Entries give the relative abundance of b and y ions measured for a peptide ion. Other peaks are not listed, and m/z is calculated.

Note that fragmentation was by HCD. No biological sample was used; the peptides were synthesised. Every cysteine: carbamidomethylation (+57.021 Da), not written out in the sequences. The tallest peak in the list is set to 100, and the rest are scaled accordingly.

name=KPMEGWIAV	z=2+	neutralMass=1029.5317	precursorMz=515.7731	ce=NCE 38
(118.086, 60) [y1]
(189.123, 52) [y2]
(226.155, 9) [b2]
(357.195, 11) [b3]
(365.173, 4) [b6 2+]
(486.238, 8) [b4]
(543.260, 13) [b5]
(729.339, 100) [b6]
(842.423, 43) [b7]
(913.460, 10) [b8]
END

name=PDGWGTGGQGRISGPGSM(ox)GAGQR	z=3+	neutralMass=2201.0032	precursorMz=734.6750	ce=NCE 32
(175.119, 7) [y1]
(213.087, 34) [b2]
(270.108, 51) [b3]
(438.703, 8) [y9 2+]
(456.188, 15) [b4]
(488.258, 9) [y5]
(513.209, 7) [b5]
(794.884, 38) [y17 2+]
(845.408, 24) [y18 2+]
(873.919, 100) [y19 2+]
(966.958, 16) [y20 2+]
(995.469, 54) [y21 2+]
(1052.983, 43) [y22 2+]
END

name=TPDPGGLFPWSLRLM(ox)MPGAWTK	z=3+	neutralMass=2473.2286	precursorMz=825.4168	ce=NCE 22
(147.113, 10) [y1]
(199.108, 25) [b2]
(248.160, 9) [y2]
(314.135, 77) [b3]
(411.187, 10) [b4]
(638.314, 19) [b7]
(659.351, 9) [y6]
(703.868, 9) [y12 2+]
(785.383, 17) [b8]
(845.434, 38) [y14 2+]
(918.968, 26) [y15 2+]
(975.510, 17) [y16 2+]
(1032.531, 17) [y18 2+]
(1081.058, 100) [y19 2+]
(1138.571, 44) [y20 2+]
(1164.569, 10) [b21 2+]
END

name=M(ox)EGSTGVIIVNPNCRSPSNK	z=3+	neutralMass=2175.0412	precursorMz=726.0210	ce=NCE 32
(147.113, 58) [y1]
(277.085, 66) [b2]
(334.107, 20) [b3]
(445.241, 22) [y4]
(530.254, 38) [y9 2+]
(587.275, 29) [y10 2+]
(636.809, 37) [y11 2+]
(693.351, 46) [y12 2+]
(749.893, 45) [y13 2+]
(791.360, 33) [b8]
(827.938, 38) [y15 2+]
(878.462, 36) [y16 2+]
(950.489, 42) [y18 2+]
(1059.500, 100) [y9]
(1173.543, 72) [y10]
(1272.611, 36) [y11]
(1385.695, 21) [y12]
(1498.779, 19) [y13]
END

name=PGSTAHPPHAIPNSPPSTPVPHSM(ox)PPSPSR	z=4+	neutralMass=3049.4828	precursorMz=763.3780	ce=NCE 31
(175.119, 5) [y1]
(359.204, 4) [y3]
(403.201, 7) [y11 3+]
(441.714, 44) [b9 2+]
(477.233, 77) [b10 2+]
(506.237, 5) [y9 2+]
(530.596, 4) [y15 3+]
(533.775, 42) [b11 2+]
(551.257, 31) [b6]
(554.764, 36) [y10 2+]
(562.947, 51) [y16 3+]
(639.323, 5) [b13 2+]
(640.341, 38) [y6]
(648.310, 5) [b7]
(652.824, 8) [y12 2+]
(662.323, 32) [y19 3+]
(682.839, 17) [b14 2+]
(731.365, 6) [b15 2+]
(745.363, 20) [b8]
(746.864, 5) [y14 2+]
(795.391, 49) [y15 2+]
(834.085, 16) [y24 3+]
(843.917, 100) [y16 2+]
(874.409, 21) [y8]
(887.433, 28) [y17 2+]
(944.455, 6) [y18 2+]
(953.459, 23) [b10]
(992.981, 52) [y19 2+]
(1066.543, 77) [b11]
(1108.520, 33) [y10]
(1304.642, 16) [y12]
(1346.651, 5) [b27 2+]
END

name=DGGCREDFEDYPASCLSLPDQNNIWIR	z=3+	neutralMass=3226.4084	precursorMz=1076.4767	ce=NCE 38
(175.119, 39) [y1]
(288.203, 6) [y2]
(474.282, 23) [y3]
(546.209, 6) [b5]
(578.299, 5) [y9 2+]
(587.366, 5) [y4]
(672.743, 5) [b11 2+]
(675.252, 12) [b6]
(701.409, 11) [y5]
(790.278, 24) [b7]
(815.452, 6) [y6]
(937.347, 8) [b8]
(943.511, 41) [y7]
(1058.538, 17) [y8]
(1066.389, 33) [b9]
(1155.591, 100) [y9]
(1181.416, 88) [b10]
(1268.675, 8) [y10]
(1344.480, 27) [b11]
(1355.707, 14) [y11]
END

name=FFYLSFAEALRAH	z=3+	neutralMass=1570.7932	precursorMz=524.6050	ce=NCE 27
(156.077, 10) [y1]
(295.144, 38) [b2]
(383.215, 12) [y3]
(457.746, 13) [y8 2+]
(501.262, 43) [y9 2+]
(557.804, 37) [y10 2+]
(567.336, 14) [y5]
(639.336, 100) [y11 2+]
(696.379, 20) [y6]
(712.870, 25) [y12 2+]
(767.416, 25) [y7]
(914.484, 9) [y8]
(1001.516, 28) [y9]
END